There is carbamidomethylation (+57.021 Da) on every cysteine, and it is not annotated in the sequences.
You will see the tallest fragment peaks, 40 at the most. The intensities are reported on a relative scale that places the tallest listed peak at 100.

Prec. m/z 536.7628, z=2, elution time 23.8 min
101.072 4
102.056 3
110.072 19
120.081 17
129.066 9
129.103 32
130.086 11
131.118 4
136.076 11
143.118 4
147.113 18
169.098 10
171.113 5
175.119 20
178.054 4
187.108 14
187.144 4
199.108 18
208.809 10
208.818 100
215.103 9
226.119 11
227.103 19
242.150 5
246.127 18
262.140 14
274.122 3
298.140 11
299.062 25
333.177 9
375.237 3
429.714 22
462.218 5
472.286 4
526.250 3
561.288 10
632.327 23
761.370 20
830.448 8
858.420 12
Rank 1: VDPEAVEADK, probability 99%
PTMs: none
Formula: C45H73N11O19
Mass error: +2.4 ppm
Share of listed intensity explained: 39%
Backbone bonds with an ion: 8 of 9
Neutral mass: 1071.511 Da
Stretches of unproven order: V1-D2
Peak identities: [(147.113, "y1 +K"), (262.140, "y2 +D"), (333.177, "y3 +A"), (462.218, "y4 +E"), (561.288, "y5 +V"), (632.327, "y6 +A"), (761.370, "y7 +E"), (858.420, "y8 +P"), (429.714, "y8^2"), (215.103, "b2 +VD"), (129.103, "y1-H2O"), (130.086, "y1-NH3"), (187.108, "a2"), (298.140, "int. PEA"), (526.250, "int. PEAVE"), (102.056, "immonium E")]

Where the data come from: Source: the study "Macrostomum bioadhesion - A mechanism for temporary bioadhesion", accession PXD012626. The specimen is from Macrostomum lignano. Conditions of this sample: strain: DV1; material: tail tissue; extract: deglycosylated. The proteins underwent trypsin digestion. Spectra from Q Exactive, fragmentation method HCD.